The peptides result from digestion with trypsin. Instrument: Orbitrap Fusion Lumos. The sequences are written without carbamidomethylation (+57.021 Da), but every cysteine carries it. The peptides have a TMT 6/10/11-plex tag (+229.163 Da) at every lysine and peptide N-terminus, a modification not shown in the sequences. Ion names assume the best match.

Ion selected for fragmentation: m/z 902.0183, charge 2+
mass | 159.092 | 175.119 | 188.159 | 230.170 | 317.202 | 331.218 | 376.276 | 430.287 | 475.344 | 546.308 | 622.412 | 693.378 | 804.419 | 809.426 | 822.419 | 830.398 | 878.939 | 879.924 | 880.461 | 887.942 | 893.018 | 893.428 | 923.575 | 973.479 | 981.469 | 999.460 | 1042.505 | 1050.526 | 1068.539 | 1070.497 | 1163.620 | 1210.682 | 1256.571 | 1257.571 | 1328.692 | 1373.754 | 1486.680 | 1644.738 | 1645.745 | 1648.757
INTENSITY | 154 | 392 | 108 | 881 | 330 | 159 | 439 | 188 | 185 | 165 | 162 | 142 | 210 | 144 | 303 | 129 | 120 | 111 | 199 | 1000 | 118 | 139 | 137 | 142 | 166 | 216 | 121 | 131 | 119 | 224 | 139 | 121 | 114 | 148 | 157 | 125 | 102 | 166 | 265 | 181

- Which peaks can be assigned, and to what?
  y(1) +K 376.276, y(2) +V 475.344, y(3) +F 622.412, y(6) +TSL 923.575, y(9) +SEA 1210.682, y(10) +Y 1373.754, b(1) +T 331.218, b(2) +V 430.287, b(5) +YSE 809.426, b(6) +A 880.461, b(8) +TS 1068.539, b(10) +LF 1328.692, b(8)-H2O 1050.526, b(9)-H2O 1163.620, prec-H2O 2+ 893.018, cleaved tag 230.170

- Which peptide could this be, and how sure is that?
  {"TVYSEATSLFVK": "99%"}

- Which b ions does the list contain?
  b1, b2, b5, b6, b8 and b10.